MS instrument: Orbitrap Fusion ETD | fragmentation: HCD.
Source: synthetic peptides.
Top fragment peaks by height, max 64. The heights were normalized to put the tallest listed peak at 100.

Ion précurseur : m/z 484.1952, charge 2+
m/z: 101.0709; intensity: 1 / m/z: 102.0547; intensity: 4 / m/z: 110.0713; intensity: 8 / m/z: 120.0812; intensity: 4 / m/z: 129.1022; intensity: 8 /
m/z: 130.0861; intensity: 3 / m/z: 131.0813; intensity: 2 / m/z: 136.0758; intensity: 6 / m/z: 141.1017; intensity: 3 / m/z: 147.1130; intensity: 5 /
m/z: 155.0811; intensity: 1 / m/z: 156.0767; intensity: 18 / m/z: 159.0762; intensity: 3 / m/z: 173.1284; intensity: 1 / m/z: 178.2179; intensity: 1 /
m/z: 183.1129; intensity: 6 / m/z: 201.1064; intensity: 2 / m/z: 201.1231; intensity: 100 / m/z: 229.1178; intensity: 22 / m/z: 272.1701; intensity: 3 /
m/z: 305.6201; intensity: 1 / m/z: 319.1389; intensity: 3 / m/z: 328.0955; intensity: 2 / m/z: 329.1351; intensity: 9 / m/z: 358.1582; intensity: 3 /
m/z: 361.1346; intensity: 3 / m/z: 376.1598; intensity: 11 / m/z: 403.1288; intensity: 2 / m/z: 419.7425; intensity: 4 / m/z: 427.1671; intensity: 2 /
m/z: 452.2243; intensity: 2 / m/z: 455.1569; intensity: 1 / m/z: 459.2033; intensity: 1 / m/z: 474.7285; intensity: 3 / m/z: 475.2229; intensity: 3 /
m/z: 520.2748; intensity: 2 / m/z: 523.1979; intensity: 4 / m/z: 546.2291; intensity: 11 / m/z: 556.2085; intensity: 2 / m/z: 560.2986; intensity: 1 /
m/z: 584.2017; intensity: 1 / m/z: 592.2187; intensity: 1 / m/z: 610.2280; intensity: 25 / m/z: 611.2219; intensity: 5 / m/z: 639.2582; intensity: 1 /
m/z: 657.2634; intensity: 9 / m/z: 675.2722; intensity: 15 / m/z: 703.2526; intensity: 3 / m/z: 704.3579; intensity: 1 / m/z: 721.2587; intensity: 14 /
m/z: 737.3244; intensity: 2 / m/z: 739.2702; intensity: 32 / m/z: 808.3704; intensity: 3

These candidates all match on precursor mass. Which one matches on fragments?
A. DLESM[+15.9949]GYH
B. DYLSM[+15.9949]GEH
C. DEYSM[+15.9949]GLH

A, that is, DLESM[+15.9949]GYH.

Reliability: 99%
Fragment ions:
156.08: y1 +H
319.14: y2 +Y
376.16: y3 +G
523.20: y4 +M[+15.9949]
610.23: y5 +S
305.62: y5++
739.27: y6 +E
229.12: b2 +DL
358.16: b3 +E
592.22: b5 +SM[+15.9949]
459.20: y4-CH4SO
546.23: y5-CH4SO
675.27: y6-CH4SO
721.26: y6-H2O
361.13: y6-H2O++
201.12: a2
455.16: internal SM[+15.9949]GY
102.05: Imm-E
110.07: Imm-H
136.08: Imm-Y
611.22: y5 isotope